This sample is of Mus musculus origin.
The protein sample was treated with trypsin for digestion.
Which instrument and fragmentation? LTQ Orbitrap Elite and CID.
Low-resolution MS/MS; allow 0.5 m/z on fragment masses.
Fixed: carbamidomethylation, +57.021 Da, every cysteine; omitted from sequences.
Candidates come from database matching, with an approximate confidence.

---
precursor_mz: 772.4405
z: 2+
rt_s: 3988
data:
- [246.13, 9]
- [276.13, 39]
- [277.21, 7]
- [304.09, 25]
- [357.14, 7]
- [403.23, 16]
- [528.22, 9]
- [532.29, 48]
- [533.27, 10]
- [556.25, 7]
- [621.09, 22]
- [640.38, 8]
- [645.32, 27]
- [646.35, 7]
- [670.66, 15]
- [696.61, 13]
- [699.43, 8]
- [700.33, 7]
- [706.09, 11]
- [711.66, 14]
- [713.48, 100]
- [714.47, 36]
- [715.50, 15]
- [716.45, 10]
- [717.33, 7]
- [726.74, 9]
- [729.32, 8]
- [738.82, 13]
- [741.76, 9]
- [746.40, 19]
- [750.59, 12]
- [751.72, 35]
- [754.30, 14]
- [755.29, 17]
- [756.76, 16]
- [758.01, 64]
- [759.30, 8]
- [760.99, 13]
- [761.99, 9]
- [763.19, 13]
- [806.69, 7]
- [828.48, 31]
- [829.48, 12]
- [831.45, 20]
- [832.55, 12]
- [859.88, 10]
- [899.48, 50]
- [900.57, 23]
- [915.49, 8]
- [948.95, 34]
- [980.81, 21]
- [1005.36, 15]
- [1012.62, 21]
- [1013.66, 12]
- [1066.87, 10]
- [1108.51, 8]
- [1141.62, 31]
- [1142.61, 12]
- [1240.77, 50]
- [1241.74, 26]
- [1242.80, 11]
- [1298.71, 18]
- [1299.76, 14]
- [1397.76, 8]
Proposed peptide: RM[Oxidation]KPGNAGAIKTGVK (prob. 0.95)
Mods: oxidation on M2
Chemical formula: C65H118N22O19S
Calculated mass: 1542.8664 Da
Intensity explained: 40%
Bond coverage: 7 of 14
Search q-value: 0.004
Protein match: CST complex subunit CTC1 (Ctc1, Q5SUQ9)
Protein positions: 911-925
Measured neutral mass: 1542.866 Da
Fragment annotation: 246.13 = y2, 276.13 = a2, 304.09 = b2, 532.29 = y5, 533.27 = y5+i, 621.09 = y13(2+), 645.32 = y6, 646.35 = y6+i, 716.45 = y7, 754.30 = b7-NH3, 828.48 = b8, 829.48 = b8+i, 899.48 = b9, 900.57 = b9+i, 1012.62 = b10, 1013.66 = b10+i, 1240.77 = y13, 1241.74 = b12, 1242.80 = b12+i, 1298.71 = b13, 1299.76 = b13+i, 1397.76 = b14